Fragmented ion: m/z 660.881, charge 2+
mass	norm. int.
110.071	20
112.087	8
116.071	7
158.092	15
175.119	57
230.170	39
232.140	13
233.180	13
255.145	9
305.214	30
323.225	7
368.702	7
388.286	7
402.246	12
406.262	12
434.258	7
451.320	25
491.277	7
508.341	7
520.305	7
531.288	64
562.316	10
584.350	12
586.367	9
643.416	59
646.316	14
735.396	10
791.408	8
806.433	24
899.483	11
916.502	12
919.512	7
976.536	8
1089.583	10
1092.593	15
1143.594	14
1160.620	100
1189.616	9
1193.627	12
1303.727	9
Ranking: {"[TMTpro]-TNSQALGLGR": "confident"}
Calculated monoisotopic mass: 1319.7482 Da; Backbone bonds with an ion: 8 of 9; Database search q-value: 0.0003; From protein: Tissue-type plasminogen activator (Plat, P11214); Location: 252-261; Protein's organism: Mus musculus; Neutral mass: 1319.747 Da; Stretches of unproven order: S3-Q4
Fragment annotation:
| m/z | ion |
|---|---|
| 112.087 | imm(R-NH3) |
| 158.092 | y1-NH3 |
| 175.119 | y1 |
| 232.140 | y2 |
| 305.214 | intact tag |
| 402.246 | y4 |
| 406.262 | b1 |
| 520.305 | b2 |
| 586.367 | y6 |
| 735.396 | b4 |
| 806.433 | b5 |
| 919.512 | b6 |
| 976.536 | b7 |

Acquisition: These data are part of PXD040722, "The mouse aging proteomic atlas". This one is from Mus musculus. Recorded for this sample: strain: C57BL/6J; genotype: wild type; mixed in run: ages 6, 15, 24 and 30 months. Proteolysis: trypsin. Measured on Orbitrap Fusion Lumos.